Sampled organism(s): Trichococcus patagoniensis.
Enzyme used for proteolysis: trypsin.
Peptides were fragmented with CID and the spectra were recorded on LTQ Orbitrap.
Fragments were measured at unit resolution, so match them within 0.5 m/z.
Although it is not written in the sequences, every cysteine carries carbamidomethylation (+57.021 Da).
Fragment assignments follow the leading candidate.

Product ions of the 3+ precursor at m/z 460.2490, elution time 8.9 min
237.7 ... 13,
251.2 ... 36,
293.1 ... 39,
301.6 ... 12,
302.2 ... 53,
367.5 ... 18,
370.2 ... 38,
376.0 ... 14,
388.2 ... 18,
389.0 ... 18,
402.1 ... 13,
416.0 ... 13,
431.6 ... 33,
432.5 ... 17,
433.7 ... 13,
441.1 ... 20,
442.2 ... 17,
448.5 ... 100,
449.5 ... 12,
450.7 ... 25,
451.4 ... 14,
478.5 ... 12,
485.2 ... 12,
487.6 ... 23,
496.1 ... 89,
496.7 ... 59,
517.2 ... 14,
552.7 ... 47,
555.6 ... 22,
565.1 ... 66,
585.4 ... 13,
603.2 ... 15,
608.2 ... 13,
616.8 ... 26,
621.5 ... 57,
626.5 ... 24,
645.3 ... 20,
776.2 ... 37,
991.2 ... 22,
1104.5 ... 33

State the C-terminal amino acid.
It is lysine (K).

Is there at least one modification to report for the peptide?
The answer is no.

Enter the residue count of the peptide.
Peptide length = 11 residues.

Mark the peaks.
517.2 -> y_4; 645.3 -> y_5 +Q; 776.2 -> y_6 +M; 389.0 -> y_6++; 565.1 -> y_9++ +HSQ; 621.5 -> y_10++ +I; 251.2 -> b_2 +HI; 603.2 -> b_5 +HSQ; 367.5 -> b_6++ +M; 431.6 -> b_7++ +Q; 1104.5 -> b_9 +EI; 552.7 -> b_9++; 616.8 -> b_10++ +K; 293.1 -> b_5-H2O++; 302.2 -> b_5++ or y_7+++; 370.2 -> y_3-H2O or b_3-H2O; 388.2 -> y_3 or b_3; 496.1 -> b_8++ or y_8++; 608.2 -> b_10-NH3++ or b_10-H2O++; 991.2 -> b_8 or y_8

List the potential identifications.
1. HIHSQMQEIKK (confident, 99%)

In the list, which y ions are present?
y4, y5, y6, y9 and y10.

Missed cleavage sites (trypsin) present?
The number of missed sites is 1: after K10.